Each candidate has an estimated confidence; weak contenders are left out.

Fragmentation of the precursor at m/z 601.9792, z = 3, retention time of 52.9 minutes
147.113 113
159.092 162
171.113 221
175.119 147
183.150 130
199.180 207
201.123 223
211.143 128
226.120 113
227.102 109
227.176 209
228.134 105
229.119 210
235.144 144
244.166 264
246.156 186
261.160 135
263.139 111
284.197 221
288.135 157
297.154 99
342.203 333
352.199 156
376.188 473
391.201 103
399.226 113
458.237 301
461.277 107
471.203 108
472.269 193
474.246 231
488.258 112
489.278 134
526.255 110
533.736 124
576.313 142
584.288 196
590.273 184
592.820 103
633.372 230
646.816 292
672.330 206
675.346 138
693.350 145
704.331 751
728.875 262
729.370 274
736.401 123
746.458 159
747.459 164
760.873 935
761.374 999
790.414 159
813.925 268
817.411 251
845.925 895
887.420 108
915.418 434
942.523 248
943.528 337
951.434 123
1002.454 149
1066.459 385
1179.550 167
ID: LGILDLLDEEC[Carbamidomethyl]K[Methyl]M[Oxidation]PK, 70%; else LGILDLLDEE[Methyl]C[Carbamidomethyl]KM[Oxidation]PK, 10%; else LGILDLLDE[Methyl]EC[Carbamidomethyl]KM[Oxidation]PK, 10%
The peaks do not settle the modification site.
Protein match: Unconventional myosin-Va (MYO5A, Q9Y4I1)
Assigned peaks for the first candidate: y1 (147.113), y2 (244.166), y3 (391.201), y5 (693.350), y7 (951.434), y8 (1066.459), y8++ (533.736), y9 (1179.550), y9++ (590.273), y10++ (646.816), y11++ (704.331), y12++ (760.873), y13++ (817.411), y14++ (845.925), b2 (171.113), b3 (284.197), y8-CH4SO (1002.454), y11-CH4SO++ (672.330), y12-CH4SO++ (728.875), y14-CH4SO++ (813.925), ILD internal (342.203), GILD internal (399.226), y12-CH4SO++ isotope (729.370), y12++ isotope (761.374)

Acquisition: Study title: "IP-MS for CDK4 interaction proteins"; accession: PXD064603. The sample comes from Homo sapiens. Sample conditions: strain: HEK-293T; material: cells; genotype: Flag-CDK4 overexpression; treatment: anti-Flag immunoprecipitation; time: 48 h after transfection; extract: Flag M2-agarose pull-down, SDS-PAGE. For digestion, trypsin was used. Fragmentation: HCD; instrument: Orbitrap Fusion Lumos.